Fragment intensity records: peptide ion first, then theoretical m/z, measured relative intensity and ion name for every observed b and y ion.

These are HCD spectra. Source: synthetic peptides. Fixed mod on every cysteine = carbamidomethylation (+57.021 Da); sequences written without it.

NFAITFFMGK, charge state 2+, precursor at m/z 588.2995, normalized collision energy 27
```
* 204.134|6 <y2>
* 262.119|46 <b2>
* 333.156|42 <b3>
* 335.175|8 <y3>
* 422.225|1 <y7++>
* 446.240|4 <b4>
* 482.243|7 <y4>
* 531.278|2 <y9++>
* 629.312|13 <y5>
* 730.359|51 <y6>
* 843.443|50 <y7>
* 914.480|100 <y8>
* 1061.549|3 <y9>
```

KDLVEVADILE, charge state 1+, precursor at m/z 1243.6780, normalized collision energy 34
```
* 244.129|61 <b2>
* 357.213|43 <b3>
* 456.282|55 <b4>
* 585.324|55 <b5>
* 684.393|65 <b6>
* 755.430|47 <b7>
* 870.457|100 <b8>
* 983.541|31 <b9>
```

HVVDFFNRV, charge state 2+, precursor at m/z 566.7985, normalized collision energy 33
```
* 237.135|47 <b2>
* 274.187|2 <y2>
* 336.203|4 <b3>
* 388.230|2 <y3>
* 451.230|3 <b4>
* 508.259|2 <b8++>
* 535.299|4 <y4>
* 598.298|2 <b5>
* 682.367|37 <y5>
* 797.394|41 <y6>
* 896.462|100 <y7>
* 995.531|35 <y8>
```

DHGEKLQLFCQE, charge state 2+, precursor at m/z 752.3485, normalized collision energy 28
```
* 148.060|5 <y1>
* 253.093|100 <b2>
* 276.119|44 <y2>
* 310.115|15 <b3>
* 404.701|2 <b7++>
* 436.150|75 <y3>
* 439.157|21 <b4>
* 461.243|6 <b8++>
* 534.777|12 <b9++>
* 567.252|12 <b5>
* 583.218|17 <y4>
* 614.793|18 <b10++>
* 678.822|21 <b11++>
* 680.336|16 <b6>
* 694.835|11 <y11++>
* 696.302|9 <y5>
* 808.395|30 <b7>
* 824.361|5 <y6>
* 921.479|37 <b8>
* 937.445|3 <y7>
* 1065.540|5 <y8>
* 1068.547|41 <b9>
* 1194.582|3 <y9>
* 1228.578|16 <b10>
* 1251.604|21 <y10>
```

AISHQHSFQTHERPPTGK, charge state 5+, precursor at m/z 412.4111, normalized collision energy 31
```
* 147.113|62 <y1>
* 185.128|31 <b2>
* 204.134|47 <y2>
* 305.182|13 <y3>
* 341.517|17 <y9+++>
* 381.188|16 <b7++>
* 402.235|15 <y4>
* 409.219|12 <b4>
* 461.249|100 <y8++>
* 462.237|27 <y12+++>
* 499.287|74 <y5>
* 507.923|38 <y13+++>
* 511.773|74 <y9++>
* 575.802|37 <y10++>
* 596.296|25 <y15+++>
* 625.307|14 <y16+++>
* 649.336|31 <y11++>
* 655.389|41 <y6>
* 692.852|52 <y12++>
* 761.381|27 <y13++>
* 784.431|81 <y7>
* 825.411|17 <y14++>
* 921.490|32 <y8>
* 1022.538|23 <y9>
```

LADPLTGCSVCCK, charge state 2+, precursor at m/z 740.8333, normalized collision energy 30
```
* 147.113|4 <y1>
* 185.128|15 <b2>
* 300.155|23 <b3>
* 307.143|12 <y2>
* 397.208|4 <b4>
* 467.174|19 <y3>
* 486.191|2 <y8++>
* 510.292|4 <b5>
* 566.242|3 <y4>
* 591.259|100 <y10++>
* 611.340|7 <b6>
* 648.773|16 <y11++>
* 653.275|11 <y5>
* 813.305|10 <y6>
* 870.327|57 <y7>
* 971.374|67 <y8>
* 1084.458|15 <y9>
* 1181.511|38 <y10>
* 1296.538|12 <y11>
```

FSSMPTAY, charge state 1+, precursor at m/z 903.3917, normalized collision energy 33
```
* 182.081|10 <y1>
* 235.108|6 <b2>
* 253.118|15 <y2>
* 322.140|22 <b3>
* 354.166|13 <y3>
* 451.219|100 <y4>
* 453.180|1 <b4>
* 582.259|5 <y5>
* 651.281|2 <b6>
* 722.318|2 <b7>
```